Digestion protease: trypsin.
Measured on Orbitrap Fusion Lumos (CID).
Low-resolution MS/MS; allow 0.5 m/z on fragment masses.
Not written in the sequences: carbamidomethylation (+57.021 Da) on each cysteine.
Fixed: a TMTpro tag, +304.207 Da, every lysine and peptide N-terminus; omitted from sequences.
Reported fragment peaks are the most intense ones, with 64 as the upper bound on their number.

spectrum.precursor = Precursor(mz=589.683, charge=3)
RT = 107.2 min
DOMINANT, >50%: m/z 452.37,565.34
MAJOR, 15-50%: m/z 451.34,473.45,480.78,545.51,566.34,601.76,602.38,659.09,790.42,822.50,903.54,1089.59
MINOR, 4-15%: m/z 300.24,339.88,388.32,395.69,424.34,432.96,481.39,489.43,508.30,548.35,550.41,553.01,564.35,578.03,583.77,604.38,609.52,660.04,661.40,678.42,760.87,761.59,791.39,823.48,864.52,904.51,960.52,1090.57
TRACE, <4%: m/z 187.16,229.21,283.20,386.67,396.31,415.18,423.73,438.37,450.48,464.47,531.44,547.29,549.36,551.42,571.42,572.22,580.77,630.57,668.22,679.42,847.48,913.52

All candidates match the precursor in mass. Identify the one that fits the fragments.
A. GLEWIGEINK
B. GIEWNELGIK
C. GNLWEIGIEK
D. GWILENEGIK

A - GLEWIGEINK. Per candidate, the matched b and y ions number 13 for A, 7 for B, 3 for C and 8 for D.

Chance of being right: 99%
Ions assigned: 283.20 y(2)++; 339.88 y(3)++; 432.96 y(5)++; 451.34 y(1); 452.37 b(5)++; 489.43 y(6)++; 545.51 b(7)++; 548.35 y(2)-NH3; 549.36 y(2)-NH3 M+1; 565.34 y(2); 566.34 y(2) M+1; 601.76 b(8)++; 604.38 b(3); 659.09 b(9)++; 661.40 y(3)-NH3; 678.42 y(3); 679.42 y(3) M+1; 790.42 b(4); 791.39 b(4) M+1; 847.48 y(5)-NH3; 864.52 y(5); 903.54 b(5); 904.51 b(5) M+1; 960.52 b(6); 1089.59 b(7); 1090.57 b(7) M+1